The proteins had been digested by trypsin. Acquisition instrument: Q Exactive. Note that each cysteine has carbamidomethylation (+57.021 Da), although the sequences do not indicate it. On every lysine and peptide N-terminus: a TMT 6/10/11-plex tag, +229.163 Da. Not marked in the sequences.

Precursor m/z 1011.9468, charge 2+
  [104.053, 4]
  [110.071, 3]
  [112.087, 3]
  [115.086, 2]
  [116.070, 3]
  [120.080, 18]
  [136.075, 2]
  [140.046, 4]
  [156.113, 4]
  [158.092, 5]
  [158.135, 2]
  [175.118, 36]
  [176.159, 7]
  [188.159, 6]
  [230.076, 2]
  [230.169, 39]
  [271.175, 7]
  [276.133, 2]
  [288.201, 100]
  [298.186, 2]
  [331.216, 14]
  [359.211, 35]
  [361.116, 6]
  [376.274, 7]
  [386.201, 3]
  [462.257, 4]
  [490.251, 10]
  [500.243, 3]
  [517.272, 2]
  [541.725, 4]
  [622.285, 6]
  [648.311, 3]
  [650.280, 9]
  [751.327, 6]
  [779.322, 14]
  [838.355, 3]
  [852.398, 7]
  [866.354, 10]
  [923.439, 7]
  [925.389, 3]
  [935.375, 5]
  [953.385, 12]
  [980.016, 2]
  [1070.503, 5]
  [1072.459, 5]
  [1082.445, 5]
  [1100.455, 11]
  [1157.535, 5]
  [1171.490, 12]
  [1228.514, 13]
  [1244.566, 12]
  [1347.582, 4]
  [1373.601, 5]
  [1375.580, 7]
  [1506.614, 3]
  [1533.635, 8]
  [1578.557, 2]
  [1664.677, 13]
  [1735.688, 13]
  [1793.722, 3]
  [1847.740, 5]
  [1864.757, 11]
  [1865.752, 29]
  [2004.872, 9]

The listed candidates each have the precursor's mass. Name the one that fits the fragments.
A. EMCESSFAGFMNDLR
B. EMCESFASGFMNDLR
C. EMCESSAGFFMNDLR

Choice A, EMCESSFAGFMNDLR.

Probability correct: 99%
Interpreted peaks: 104.05 -> Imm-M; 112.09 -> Imm-R-NH3; 120.08 -> Imm-F; 158.09 -> y1-NH3; 175.12 -> y1; 230.08 -> int ND; 230.17 -> whole tag; 271.18 -> y2-NH3; 276.13 -> int FAG; 288.20 -> y2; 331.22 -> a1; 359.21 -> b1; 361.12 -> int MND; 386.20 -> y3-NH3; 462.26 -> a2; 490.25 -> b2; 500.24 -> y4-NH3; 517.27 -> y4; 622.29 -> a3; 648.31 -> y5; 650.28 -> b3; 751.33 -> a4; 779.32 -> b4; 838.36 -> a5; 852.40 -> y7; 866.35 -> b5; 923.44 -> y8; 925.39 -> a6; 935.38 -> b6-H2O; 953.39 -> b6; 1070.50 -> y9; 1072.46 -> a7; 1082.45 -> b7-H2O; 1100.46 -> b7; 1157.54 -> y10; 1171.49 -> b8; 1228.51 -> b9; 1244.57 -> y11; 1347.58 -> a10; 1373.60 -> y12; 1375.58 -> b10; 1506.61 -> b11; 1533.64 -> y13; 1664.68 -> y14; 1735.69 -> b13